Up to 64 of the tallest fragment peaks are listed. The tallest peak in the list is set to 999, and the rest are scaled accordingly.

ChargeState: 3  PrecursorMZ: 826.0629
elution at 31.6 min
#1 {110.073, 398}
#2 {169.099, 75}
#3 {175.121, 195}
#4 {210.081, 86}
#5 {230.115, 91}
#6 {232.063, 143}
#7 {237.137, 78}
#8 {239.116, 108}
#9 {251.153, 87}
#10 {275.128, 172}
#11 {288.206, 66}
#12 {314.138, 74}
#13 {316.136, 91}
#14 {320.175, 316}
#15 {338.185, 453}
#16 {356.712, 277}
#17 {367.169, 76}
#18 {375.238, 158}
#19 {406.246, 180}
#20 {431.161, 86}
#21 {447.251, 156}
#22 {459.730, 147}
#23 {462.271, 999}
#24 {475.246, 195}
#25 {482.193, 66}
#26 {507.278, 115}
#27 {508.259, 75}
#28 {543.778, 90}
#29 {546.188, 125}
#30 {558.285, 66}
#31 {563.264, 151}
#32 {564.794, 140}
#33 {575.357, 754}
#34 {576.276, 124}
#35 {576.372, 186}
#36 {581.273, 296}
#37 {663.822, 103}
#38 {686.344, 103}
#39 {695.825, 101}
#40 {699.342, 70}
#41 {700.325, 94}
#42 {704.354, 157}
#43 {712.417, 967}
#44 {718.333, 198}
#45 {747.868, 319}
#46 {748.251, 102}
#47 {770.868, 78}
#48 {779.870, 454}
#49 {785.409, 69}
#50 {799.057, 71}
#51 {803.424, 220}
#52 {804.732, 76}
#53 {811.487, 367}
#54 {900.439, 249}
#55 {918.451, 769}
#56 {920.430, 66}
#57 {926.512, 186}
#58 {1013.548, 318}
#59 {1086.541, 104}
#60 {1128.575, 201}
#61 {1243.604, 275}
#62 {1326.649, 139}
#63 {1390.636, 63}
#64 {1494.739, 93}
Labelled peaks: 175.121 y1 +R | 288.206 y2 +L | 375.238 y3 +S | 462.271 y4 +S | 575.357 y5 +I | 712.417 y6 +H | 356.712 y6^2 | 811.487 y7 +V | 406.246 y7^2 | 926.512 y8 +D | 1013.548 y9 +S | 507.278 y9^2 | 1128.575 y10 +D | 564.794 y10^2 | 1243.604 y11 +D | 1390.636 y12 +M(ox) | 695.825 y12^2 | 779.870 y14^2 +PA | 338.185 b3 +SLH | 475.246 b4 +H | 704.354 b6 +TQ | 803.424 b7 +V | 918.451 b8 +D | 459.730 b8^2 | 508.259 b9^2 +P | 1086.541 b10 +A | 543.778 b10^2 | 1326.649 y12-CH4SO | 663.822 y12-CH4SO^2 | 1494.739 y14-CH4SO | 747.868 y14-CH4SO^2 | 770.868 y14-H2O^2 | 320.175 b3-H2O | 558.285 b5-H2O | 686.344 b6-H2O | 785.409 b7-H2O | 900.439 b8-H2O | 447.251 a4 | 804.732 p-CH4SO^3 | 169.099 int. PA | 230.115 int. TQ | 237.137 int. VH | 239.116 int. HT | 251.153 int. LH | 275.128 int. HH | 316.136 int. PAM(ox) | 431.161 int. DPAM(ox) | 546.188 int. PAM(ox)DD | 110.073 imm H
Rank 1: SLHHTQVDPAM(ox)DDSDVHISSLR
Certainty: almost certain, 99%
Modified residues: oxidation on M11 | Calculated mass: 2475.1449 Da | Precursor error: +8.9 ppm | Bonds covered: 18 of 21 | From protein: WD repeat and SOCS box-containing protein 2 (WSB2, Q9NYS7) | Protein positions: 276-297 | Taxon: Homo sapiens | Precursor neutral mass: 2475.167 Da | Order taken from the database: S1-H3, T5-Q6

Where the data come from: The material is from Homo sapiens. enzyme=trypsin. Which fragmentation method? HCD.